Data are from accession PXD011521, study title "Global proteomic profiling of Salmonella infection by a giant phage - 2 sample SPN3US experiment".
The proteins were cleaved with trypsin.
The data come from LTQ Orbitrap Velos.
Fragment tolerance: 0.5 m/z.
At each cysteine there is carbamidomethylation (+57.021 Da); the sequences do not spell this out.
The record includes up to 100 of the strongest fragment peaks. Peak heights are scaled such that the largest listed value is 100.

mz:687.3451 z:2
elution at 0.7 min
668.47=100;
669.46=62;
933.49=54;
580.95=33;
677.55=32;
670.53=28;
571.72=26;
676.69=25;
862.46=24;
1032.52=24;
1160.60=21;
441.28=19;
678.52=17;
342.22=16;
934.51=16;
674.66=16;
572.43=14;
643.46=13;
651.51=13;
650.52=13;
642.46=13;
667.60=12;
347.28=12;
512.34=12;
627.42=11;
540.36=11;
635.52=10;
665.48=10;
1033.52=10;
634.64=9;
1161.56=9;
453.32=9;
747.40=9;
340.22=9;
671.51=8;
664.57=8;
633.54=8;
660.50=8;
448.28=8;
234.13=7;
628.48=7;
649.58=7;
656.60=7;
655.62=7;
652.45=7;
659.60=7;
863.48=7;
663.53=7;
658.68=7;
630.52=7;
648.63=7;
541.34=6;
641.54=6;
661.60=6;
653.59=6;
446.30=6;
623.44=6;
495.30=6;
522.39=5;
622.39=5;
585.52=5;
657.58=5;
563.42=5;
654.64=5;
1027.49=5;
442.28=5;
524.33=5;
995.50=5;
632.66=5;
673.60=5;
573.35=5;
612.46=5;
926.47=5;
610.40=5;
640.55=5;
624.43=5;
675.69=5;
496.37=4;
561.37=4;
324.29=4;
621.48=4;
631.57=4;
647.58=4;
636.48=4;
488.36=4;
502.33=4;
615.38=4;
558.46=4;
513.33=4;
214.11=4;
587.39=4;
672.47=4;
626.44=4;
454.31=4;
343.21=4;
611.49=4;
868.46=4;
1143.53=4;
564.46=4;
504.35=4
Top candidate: NVQVAN(deam)ADLTEAK
Certainty: 99%
Other possibilities: none in contention
Calculated monoisotopic mass: 1372.6834 Da; Precursor mass error: -5.7 ppm; Intensity explained: 31%; Backbone bonds with an ion: 8 of 12; Precursor neutral mass: 1372.676 Da; Residues whose order the peaks leave open: N1-V2, A7-D8, E11-K13
What each peak is: y9 933.49 | y11(2+) 580.95 | y8 862.46 | y10 1032.52 | y11 1160.60 | b4 441.28 | b3 342.22 | y9+i 934.51 | y3 347.28 | b5 512.34 | b6 627.42 | y10+i 1033.52 | y11+i 1161.56 | y7 747.40 | y4 448.28 | y8+i 863.48 | b5-NH3 495.30 | b10 1027.49 | b4+i 442.28 | b9 926.47 | b6-NH3 610.40 | y5 561.37 | b3-H2O 324.29 | b5+i 513.33 | b2 214.11